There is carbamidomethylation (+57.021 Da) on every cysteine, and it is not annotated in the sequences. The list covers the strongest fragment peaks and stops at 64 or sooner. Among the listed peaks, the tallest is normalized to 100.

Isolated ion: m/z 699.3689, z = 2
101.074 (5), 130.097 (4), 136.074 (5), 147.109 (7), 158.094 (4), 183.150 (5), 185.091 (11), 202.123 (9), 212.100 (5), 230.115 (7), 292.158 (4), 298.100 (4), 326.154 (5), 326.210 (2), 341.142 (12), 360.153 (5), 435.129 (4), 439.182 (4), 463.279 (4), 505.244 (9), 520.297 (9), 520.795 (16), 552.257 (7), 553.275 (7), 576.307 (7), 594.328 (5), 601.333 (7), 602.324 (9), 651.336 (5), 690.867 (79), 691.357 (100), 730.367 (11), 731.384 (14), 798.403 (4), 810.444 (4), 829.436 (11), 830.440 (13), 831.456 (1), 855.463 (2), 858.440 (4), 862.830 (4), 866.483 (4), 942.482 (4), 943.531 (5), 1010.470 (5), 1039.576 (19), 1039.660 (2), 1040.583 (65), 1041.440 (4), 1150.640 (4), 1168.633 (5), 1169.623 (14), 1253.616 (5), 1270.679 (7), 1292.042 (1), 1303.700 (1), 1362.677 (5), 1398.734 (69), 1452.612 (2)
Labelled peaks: 136.074 = imm Y, 212.100 = b2-H2O+, 230.115 = b2+, 341.142 = b3-H2O+, 439.182 = b4-NH3+, 520.297 = y8++, 552.257 = b5-NH3+, 576.307 = y9-NH3++, 601.333 = y4+, 651.336 = b6-NH3+, 690.867 = precursor-NH3++, 730.367 = y5+, 829.436 = y6+, 1039.576 = y8+, 1168.633 = y9+
Peptide: QTEPIVEYYKK [0.99]
Modified residues: none
Formula: C65H100N14O20
Monoisotopic mass: 1396.7238 Da
Precursor error: -0.4 ppm
Backbone bonds with an ion: 5 of 10
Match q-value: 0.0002
Residues whose order the peaks leave open: Q1-T2, P4-I5, Y8-K11

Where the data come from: Recorded for this sample: organism: Schwanniomyces etchellsii; strain: CECT 11406; material: yeast cells. The proteins underwent trypsin digestion. Instrument | TripleTOF 6600+.